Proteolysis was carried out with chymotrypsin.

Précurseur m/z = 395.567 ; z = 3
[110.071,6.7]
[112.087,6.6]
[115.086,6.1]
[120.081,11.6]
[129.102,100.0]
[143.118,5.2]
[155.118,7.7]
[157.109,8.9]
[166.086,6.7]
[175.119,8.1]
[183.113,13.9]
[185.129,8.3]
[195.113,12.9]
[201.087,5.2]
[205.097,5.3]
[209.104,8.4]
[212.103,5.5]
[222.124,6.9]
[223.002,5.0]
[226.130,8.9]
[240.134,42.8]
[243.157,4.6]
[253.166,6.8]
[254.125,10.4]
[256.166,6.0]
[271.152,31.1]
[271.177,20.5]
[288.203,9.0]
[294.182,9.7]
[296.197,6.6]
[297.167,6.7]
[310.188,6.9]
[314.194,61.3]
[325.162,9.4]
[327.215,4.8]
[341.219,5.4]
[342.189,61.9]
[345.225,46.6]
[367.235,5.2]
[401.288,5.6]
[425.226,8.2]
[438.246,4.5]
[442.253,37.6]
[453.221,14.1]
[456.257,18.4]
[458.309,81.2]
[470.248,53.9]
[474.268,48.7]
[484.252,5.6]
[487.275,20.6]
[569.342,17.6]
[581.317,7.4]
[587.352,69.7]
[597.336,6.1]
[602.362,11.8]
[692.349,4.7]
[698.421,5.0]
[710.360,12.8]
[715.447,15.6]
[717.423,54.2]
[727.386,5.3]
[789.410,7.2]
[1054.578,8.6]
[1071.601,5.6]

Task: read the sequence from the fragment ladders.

The 3+ precursor ion, m/z 395.567, has neutral mass 1183.679 Da.

From the C-terminus, the y series, with water plus one proton (19.018) as its origin:
y2 288.203: +269.185 = a gap consistent with L/I + R
y3 401.288: +113.085 = L/I
y4 458.309: +57.021 = G
y5 587.352: +129.043 = E
y6 715.447: +128.095 = K
Remainder from the last y ion to MH+: 469.24 = an open gap

b ions, from the N-terminus, starting at a proton (1.007):
b2 271.152: +270.145 = a gap consistent with N + R
b3 342.189: +71.037 = A
b4 470.248: +128.059 = Q
b6 727.386: +257.138 = a gap consistent with E + K, or R + T

What the steps support is [gap 270.145]AQKEGL[gap 269.185]; they leave the rest open. Leu and Ile weigh the same, so both are written L.

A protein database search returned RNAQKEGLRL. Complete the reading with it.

RN accounts for the 270.145 gap (calc. 270.144).
RL accounts for the 269.185 gap (calc. 269.185).
The whole peptide comes to 1183.679 Da, against 1183.679 measured.

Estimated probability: 99%
Assignments:
m/z 112.09: imm. R-NH3
m/z 243.16: a2
m/z 254.13: b2-NH3
m/z 271.15: b2
m/z 271.18: y2-NH3
m/z 288.20: y2
m/z 294.18: y5 2+
m/z 314.19: a3
m/z 325.16: b3-NH3
m/z 327.22: int. GLR
m/z 342.19: b3
m/z 401.29: y3
m/z 442.25: a4
m/z 453.22: b4-NH3
m/z 456.26: int. EGLR
m/z 458.31: y4
m/z 470.25: b4
m/z 569.34: y5-H2O
m/z 581.32: b5-NH3
m/z 587.35: y5
m/z 698.42: y6-NH3
m/z 710.36: b6-NH3
m/z 715.45: y6
m/z 727.39: b6